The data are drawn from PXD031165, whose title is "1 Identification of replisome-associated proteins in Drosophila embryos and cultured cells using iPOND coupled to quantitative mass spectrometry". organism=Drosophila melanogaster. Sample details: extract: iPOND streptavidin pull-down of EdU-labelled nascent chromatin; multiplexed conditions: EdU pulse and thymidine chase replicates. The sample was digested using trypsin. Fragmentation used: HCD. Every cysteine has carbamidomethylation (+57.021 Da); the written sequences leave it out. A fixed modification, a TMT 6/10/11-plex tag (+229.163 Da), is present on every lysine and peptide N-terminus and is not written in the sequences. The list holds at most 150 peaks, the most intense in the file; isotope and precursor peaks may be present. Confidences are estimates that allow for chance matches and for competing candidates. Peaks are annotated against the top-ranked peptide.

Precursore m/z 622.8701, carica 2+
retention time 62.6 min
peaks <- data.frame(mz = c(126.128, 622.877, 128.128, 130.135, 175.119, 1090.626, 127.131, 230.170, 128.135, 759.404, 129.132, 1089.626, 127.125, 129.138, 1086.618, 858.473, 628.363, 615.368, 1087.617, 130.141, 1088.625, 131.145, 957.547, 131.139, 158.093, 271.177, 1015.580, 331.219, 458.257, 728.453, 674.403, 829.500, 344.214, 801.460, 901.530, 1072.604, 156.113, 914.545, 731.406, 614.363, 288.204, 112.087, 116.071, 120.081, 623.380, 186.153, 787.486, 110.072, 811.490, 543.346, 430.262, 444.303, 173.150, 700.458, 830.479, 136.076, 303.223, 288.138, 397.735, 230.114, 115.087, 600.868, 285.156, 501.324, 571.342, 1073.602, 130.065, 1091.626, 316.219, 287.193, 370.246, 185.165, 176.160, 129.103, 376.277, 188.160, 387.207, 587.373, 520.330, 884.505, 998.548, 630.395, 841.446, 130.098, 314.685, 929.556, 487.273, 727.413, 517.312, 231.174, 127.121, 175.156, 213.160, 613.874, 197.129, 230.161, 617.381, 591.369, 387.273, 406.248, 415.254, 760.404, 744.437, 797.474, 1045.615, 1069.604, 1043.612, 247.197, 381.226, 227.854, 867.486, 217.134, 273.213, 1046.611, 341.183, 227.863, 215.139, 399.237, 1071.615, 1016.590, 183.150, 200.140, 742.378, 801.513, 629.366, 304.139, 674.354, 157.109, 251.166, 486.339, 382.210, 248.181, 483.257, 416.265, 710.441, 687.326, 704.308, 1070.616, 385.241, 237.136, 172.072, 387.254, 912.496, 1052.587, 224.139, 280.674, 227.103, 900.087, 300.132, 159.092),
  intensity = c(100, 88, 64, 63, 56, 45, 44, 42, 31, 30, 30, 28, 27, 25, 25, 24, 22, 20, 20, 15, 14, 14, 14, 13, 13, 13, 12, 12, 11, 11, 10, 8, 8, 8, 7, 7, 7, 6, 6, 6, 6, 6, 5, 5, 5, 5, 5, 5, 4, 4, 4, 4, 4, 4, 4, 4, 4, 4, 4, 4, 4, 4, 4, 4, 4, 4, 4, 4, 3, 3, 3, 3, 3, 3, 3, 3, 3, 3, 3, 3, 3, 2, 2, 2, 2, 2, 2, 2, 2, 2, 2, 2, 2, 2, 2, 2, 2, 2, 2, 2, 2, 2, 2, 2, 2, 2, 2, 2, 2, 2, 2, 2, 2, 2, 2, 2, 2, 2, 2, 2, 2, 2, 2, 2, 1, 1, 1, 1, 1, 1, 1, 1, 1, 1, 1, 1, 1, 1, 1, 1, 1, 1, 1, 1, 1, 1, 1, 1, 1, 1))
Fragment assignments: 112.087 (imm. R-NH3), 126.128 (reporter), 127.121 (reporter), 127.125 (reporter), 127.131 (reporter), 128.128 (reporter), 128.135 (reporter), 129.132 (reporter), 129.138 (reporter), 130.135 (reporter), 130.141 (reporter), 131.139 (reporter), 131.145 (reporter), 157.109 (y1-H2O), 158.093 (y1-NH3), 175.119 (y1), 230.170 (tag ion), 231.174 (tag ion isotope), 271.177 (y2-NH3), 285.156 (int NIG), 288.138 (int GMV), 288.204 (y2), 316.219 (a1), 344.214 (b1), 370.246 (y3-NH3), 387.207 (int GMVV), 387.273 (y3), 430.262 (a2), 458.257 (b2), 486.339 (y4), 543.346 (a3), 571.342 (b3), 614.363 (p-NH3++), 617.381 (y5), 622.877 (p++), 623.380 (p++ isotope), 628.363 (b4), 629.366 (b4 isotope), 674.403 (y6), 731.406 (a5), 742.378 (b5-NH3), 759.404 (b5), 760.404 (b5 isotope), 787.486 (y7), 830.479 (a6), 841.446 (b6-NH3), 858.473 (b6), 884.505 (y8-NH3), 901.530 (y8), 957.547 (b7)
Best hit: NNIGMVVIR
Assignment confidence: confident
Modifications: only the fixed ones; Monoisotopic mass: 1243.7274 Da; Mass error: -1.4 ppm; Explained intensity: 67%; Precursor neutral mass: 1243.726 Da; Order not shown by the fragments: none